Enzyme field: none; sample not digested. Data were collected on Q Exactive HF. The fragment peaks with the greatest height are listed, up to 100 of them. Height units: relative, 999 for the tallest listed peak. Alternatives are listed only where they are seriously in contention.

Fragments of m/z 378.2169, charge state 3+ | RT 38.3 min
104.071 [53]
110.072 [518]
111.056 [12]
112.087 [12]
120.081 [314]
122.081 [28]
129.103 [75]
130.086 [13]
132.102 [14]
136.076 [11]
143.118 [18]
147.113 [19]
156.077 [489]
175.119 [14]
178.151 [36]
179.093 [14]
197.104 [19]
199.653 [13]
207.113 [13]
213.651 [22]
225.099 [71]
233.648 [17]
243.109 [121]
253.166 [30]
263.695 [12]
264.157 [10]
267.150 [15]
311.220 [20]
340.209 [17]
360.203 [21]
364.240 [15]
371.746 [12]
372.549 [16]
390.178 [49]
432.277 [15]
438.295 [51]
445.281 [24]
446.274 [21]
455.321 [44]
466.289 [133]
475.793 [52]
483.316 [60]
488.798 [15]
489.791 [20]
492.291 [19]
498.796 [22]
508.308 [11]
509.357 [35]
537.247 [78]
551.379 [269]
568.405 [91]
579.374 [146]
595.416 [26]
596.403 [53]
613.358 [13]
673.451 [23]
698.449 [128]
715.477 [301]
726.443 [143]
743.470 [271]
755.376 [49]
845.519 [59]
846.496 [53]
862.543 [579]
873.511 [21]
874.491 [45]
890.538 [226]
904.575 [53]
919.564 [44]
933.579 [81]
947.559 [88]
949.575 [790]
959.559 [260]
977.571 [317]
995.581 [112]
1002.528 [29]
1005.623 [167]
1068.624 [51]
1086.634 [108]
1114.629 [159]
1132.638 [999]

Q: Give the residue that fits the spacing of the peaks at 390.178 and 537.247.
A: The spacing comes out at 147.069. That corresponds to phenylalanine (F), residue mass 147.068.

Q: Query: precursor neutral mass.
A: It is 1131.629 Da, since (m/z − 1.00728) × 3 gives that value.

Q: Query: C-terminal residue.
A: It is histidine (H).

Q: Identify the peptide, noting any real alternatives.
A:
1. LRRGIFFSH [99%]

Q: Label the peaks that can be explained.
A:
156.077  y1 +H
243.109  y2 +S
390.178  y3 +F
537.247  y4 +F
213.651  b3(2+) +LRR
483.316  b4 +G
596.403  b5 +I
743.470  b6 +F
890.538  b7 +F
977.571  b8 +S
225.099  y2-H2O
1002.528  y8-NH3
253.166  b2-NH3
466.289  b4-NH3
233.648  b4-NH3(2+)
579.374  b5-NH3
726.443  b6-NH3
873.511  b7-NH3
959.559  b8-H2O
455.321  a4
568.405  a5
715.477  a6
862.543  a7
949.575  a8
1132.638  precursor
110.072  immonium H
112.087  immonium R-NH3
120.081  immonium F

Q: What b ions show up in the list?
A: b3, b4, b5, b6, b7 and b8.

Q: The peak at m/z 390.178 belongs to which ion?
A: The peak at m/z 390.178 is y3: the last 3 residues (FSH), charge 1+.

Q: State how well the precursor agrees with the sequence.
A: The calculated m/z comes out at 378.2173, for an error of -1.1 ppm.

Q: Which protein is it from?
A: Tryptophan--tRNA ligase, cytoplasmic (WARS1, P23381), residues 132 to 140.